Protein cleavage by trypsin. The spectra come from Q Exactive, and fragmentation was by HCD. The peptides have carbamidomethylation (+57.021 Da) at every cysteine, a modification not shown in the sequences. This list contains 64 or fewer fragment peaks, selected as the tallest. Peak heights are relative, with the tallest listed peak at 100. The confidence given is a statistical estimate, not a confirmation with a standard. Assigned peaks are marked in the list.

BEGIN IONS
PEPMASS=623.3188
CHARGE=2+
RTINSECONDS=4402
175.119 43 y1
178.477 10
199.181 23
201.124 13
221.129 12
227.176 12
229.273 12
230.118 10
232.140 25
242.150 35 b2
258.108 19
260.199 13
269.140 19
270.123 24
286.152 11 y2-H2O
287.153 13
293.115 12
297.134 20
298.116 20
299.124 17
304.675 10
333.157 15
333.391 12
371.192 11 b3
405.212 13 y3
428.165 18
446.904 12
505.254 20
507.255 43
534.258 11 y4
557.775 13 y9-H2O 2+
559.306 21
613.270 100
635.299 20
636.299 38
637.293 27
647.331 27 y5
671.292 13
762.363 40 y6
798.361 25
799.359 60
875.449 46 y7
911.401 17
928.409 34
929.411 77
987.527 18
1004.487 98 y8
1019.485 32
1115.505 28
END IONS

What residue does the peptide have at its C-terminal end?
It is arginine (R).

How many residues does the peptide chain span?
10 residues long.

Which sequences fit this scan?
IQEIDLETER
Conf.: almost certain, 99%